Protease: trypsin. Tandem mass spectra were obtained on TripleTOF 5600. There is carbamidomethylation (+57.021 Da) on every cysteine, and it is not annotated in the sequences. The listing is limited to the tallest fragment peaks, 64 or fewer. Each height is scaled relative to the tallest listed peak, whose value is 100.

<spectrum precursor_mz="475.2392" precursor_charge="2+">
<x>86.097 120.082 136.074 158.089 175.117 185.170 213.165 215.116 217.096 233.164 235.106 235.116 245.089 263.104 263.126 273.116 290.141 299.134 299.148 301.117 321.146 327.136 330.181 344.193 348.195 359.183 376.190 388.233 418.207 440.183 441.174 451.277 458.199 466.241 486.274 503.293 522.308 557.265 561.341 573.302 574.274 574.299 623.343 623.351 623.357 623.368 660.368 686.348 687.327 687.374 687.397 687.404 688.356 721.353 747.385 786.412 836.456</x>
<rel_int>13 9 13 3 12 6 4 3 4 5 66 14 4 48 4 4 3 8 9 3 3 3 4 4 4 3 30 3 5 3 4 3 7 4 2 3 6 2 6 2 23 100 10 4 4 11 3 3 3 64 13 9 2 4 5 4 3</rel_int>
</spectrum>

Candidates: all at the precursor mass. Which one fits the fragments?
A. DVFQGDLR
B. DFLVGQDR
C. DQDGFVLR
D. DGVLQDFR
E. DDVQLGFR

B: DFLVGQDR.

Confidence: 99%
Explained peaks:
m/z 574.299: y5
m/z 235.106: a2
m/z 687.374: y6
m/z 263.104: b2
m/z 376.190: b3
m/z 86.097: L/I immonium
m/z 175.117: y1
m/z 120.082: F immonium
m/z 458.199: y4-NH3
m/z 418.207: y3
m/z 348.195: a3
m/z 245.089: b2-H2O
m/z 273.116: y2-NH3
m/z 466.241: precursor-H2O++
m/z 344.193: y6++
m/z 290.141: y2
m/z 301.117: int GQD
m/z 557.265: y5-NH3